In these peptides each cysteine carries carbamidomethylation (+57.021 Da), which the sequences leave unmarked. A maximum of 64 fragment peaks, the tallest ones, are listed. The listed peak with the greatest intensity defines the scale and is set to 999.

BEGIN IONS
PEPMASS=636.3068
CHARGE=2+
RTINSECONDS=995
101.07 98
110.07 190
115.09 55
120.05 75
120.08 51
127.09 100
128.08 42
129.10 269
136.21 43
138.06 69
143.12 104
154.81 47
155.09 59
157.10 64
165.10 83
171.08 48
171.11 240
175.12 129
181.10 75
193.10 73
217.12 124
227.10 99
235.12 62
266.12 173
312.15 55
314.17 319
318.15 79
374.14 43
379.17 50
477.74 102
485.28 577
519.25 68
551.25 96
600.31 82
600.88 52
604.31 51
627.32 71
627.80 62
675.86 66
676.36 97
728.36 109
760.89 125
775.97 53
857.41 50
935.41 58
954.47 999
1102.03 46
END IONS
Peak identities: 175.12 y1, 485.28 y4, 600.31 y5, 857.41 y7, 954.47 y8, 477.74 y8++, 551.25 y9++, 171.11 b2, 318.15 b3, 519.25 y9-CH4SO++, 143.12 a2, 604.31 p-CH4SO++, 627.80 p-NH3++, 227.10 internal-PE, 101.07 immonium Q
Possible sequences:
1. VAM[+15.9949]PEQDPNVR, probability 0.99
Modifications: oxidation on M3
Molecular formula: C52H86N16O19S
Calculated monoisotopic mass: 1270.5976 Da
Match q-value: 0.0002
Protein: Glutamate synthase (NADPH), homotetrameric (gltA, B0MGB5)
Organism: Anaerostipes caccae

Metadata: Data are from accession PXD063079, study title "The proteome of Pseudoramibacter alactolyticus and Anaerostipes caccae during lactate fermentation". The study covers Anaerostipes caccae and Pseudoramibacter alactolyticus. enzyme=trypsin. Instrument: Q Exactive; fragmentation: HCD.